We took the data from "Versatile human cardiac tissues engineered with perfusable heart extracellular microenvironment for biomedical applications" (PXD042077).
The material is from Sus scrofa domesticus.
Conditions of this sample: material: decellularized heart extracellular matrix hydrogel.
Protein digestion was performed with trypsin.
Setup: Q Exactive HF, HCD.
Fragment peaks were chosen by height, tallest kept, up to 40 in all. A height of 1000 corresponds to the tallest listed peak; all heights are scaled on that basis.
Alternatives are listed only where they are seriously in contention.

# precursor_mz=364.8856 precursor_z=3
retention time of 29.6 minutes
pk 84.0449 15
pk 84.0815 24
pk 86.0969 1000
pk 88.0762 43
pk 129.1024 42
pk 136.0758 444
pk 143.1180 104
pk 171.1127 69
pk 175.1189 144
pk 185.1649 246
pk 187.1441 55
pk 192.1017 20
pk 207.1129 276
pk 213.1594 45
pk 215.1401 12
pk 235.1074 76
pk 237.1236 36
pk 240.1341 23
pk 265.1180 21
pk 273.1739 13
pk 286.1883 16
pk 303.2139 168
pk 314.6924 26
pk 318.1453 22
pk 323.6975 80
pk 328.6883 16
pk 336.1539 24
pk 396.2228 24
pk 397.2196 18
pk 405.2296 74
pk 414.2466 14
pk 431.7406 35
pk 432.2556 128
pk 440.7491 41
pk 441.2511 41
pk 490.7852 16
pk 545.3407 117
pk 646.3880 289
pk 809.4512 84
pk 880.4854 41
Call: IVAYTIEKR, firm, 99%
Elemental formula: C50H85N13O14
Precursor mass error: +1.0 ppm
Intensity explained: 96%
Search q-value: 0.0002
Residues whose order the peaks leave open: I1-V2
Peak labels: 175.1189 is y1 +R; 303.2139 is y2 +K; 432.2556 is y3 +E; 545.3407 is y4 +I; 273.1739 is y4++; 646.3880 is y5 +T; 323.6975 is y5++; 809.4512 is y6 +Y; 405.2296 is y6++; 880.4854 is y7 +A; 440.7491 is y7++; 213.1594 is b2 +IV; 286.1883 is y2-NH3; 414.2466 is y3-H2O; 314.6924 is y5-H2O++; 396.2228 is y6-H2O++; 431.7406 is y7-H2O++; 185.1649 is a2; 143.1180 is int. VA-CO; 171.1127 is int. VA; 187.1441 is int. TI-CO; 207.1129 is int. AY-CO; 215.1401 is int. TI; 235.1074 is int. AY; 237.1236 is int. YT-CO; 265.1180 is int. YT; 318.1453 is int. AYT-H2O; 336.1539 is int. AYT; 84.0449 is imm(E-H2O); 84.0815 is imm(K-NH3); 86.0969 is imm(L/I); 136.0758 is imm(Y); 441.2511 is y7++ iso1